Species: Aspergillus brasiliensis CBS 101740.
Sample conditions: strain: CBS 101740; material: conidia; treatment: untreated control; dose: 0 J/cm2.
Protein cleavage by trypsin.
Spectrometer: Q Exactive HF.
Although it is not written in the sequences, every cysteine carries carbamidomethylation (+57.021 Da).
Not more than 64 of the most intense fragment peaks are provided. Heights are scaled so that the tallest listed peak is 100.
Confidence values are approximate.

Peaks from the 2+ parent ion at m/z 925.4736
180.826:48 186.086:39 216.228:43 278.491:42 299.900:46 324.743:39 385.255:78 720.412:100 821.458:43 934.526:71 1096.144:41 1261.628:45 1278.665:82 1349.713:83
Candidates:
#1 NATDVAQTDLTPTHPIR [90%]
PTMs: none; Elemental formula: C78H128N24O28; Precursor mass error: -0.2 ppm; Cleavages seen: 6 of 16; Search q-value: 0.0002; Precursor neutral mass: 1848.933 Da; Order not fixed by the main ion series: N1-A2, T3-V5, Q7-L10, P12-H14, P15-R17
Fragment assignments: [(186.09, "b2"), (385.26, "y3"), (720.41, "y6"), (821.46, "y7"), (1278.67, "y11"), (1349.71, "y12")]